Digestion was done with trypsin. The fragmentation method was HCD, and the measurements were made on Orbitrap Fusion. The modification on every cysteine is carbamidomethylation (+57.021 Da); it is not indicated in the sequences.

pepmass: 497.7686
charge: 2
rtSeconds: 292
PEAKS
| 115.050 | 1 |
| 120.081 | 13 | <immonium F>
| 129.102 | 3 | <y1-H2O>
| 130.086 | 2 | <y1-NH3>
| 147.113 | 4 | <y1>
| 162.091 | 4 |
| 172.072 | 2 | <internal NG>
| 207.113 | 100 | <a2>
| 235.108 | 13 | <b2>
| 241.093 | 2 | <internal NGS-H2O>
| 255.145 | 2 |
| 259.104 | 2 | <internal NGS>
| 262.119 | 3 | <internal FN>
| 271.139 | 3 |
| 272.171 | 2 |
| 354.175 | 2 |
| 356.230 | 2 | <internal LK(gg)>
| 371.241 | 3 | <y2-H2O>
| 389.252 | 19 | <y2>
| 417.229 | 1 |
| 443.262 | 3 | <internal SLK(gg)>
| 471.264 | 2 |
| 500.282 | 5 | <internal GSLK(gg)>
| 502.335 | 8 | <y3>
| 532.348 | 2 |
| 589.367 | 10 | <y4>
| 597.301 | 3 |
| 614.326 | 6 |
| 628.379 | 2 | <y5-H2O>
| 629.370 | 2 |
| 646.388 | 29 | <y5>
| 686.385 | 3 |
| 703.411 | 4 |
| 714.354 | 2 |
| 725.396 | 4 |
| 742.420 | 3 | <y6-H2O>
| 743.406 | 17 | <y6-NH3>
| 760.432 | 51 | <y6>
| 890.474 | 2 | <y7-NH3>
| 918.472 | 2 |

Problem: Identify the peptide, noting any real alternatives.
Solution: SFNGSLK(gg)K (99%)

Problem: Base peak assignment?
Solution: That's a2 at m/z 207.113, in other words the first 2 residues (SF), charge 1+, minus CO.